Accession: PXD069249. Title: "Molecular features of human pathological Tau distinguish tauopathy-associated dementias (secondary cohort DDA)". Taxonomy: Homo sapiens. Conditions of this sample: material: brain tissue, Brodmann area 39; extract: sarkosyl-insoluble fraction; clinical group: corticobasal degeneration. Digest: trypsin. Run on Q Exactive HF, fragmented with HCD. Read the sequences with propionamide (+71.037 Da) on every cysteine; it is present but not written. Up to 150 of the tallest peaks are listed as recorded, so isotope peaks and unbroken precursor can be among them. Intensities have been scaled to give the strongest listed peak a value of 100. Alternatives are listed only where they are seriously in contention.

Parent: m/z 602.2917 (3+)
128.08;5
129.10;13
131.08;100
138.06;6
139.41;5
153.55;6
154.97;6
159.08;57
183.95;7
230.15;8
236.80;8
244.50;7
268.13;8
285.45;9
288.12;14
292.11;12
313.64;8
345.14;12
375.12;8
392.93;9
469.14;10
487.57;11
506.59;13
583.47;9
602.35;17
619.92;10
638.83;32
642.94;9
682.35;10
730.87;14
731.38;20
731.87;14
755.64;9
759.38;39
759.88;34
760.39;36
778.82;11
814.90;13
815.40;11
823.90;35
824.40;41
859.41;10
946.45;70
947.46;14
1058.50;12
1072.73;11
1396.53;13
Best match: SAEGPSTTKPDDKEQSK
Estimated confidence: fairly high
Close rivals: none
Formula: C73H121N21O32; Precursor error: +2.6 ppm; Matched intensity: 65%; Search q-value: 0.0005; Source protein: Microtubule-associated protein 6 (MAP6, Q96JE9); Precursor neutral mass: 1803.853 Da
Fragment assignments: 946.45 [y8], 638.83 [y11++], 682.35 [y12++], 730.87 [y13++], 759.38 [y14++], 823.90 [y15++], 159.08 [b2], 288.12 [b3], 345.14 [b4], 859.41 [b9], 129.10 [y1-H2O], 814.90 [y15-H2O++], 131.08 [a2], 230.15 [internal TK], 731.38 [y13++ M+1], 759.88 [y14++ M+1], 815.40 [y15-H2O++ M+1], 824.40 [y15++ M+1], 947.46 [y8 M+1]